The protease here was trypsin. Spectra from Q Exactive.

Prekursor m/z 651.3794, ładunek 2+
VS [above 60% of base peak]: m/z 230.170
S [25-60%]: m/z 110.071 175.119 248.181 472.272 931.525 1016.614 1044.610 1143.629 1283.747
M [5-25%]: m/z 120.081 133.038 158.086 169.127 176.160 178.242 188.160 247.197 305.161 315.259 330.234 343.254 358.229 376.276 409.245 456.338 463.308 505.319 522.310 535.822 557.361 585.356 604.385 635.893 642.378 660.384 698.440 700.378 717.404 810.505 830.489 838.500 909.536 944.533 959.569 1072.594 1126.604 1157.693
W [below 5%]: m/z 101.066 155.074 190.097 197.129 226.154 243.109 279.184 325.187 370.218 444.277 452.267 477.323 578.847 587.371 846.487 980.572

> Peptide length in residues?
The peptide has 10 residues.

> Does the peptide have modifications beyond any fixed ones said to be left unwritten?
Yes. Modification list: a TMT 6/10/11-plex tag on the N-terminus.

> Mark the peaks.
120.08 = F immonium | 175.12 = y1 | 230.17 = intact tag | 305.16 = y2-NH3 | 325.19 = internal-GPVA | 330.23 = a1 | 358.23 = b1 | 444.28 = a2 | 472.27 = b2 | 557.36 = a3 | 585.36 = b3 | 642.38 = b4 | 660.38 = y6 | 700.38 = y7-NH3 | 717.40 = y7 | 810.51 = a6 | 830.49 = y8 | 838.50 = b6 | 909.54 = b7 | 944.53 = y9 | 980.57 = b8

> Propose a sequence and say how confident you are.
(tmt)-QNIGPVAAFR (0.99)

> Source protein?
Acyl-CoA synthetase short-chain family member 3, mitochondrial (ACSS3, Q9H6R3), residues 625 to 634.

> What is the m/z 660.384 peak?
m/z 660.384 is identified as y6, representing the last 6 residues (PVAAFR), charge 1+.

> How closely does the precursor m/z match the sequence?
Compared with the calculated m/z (651.3800), the error amounts to -0.9 ppm.

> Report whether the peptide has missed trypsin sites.
Count: 0.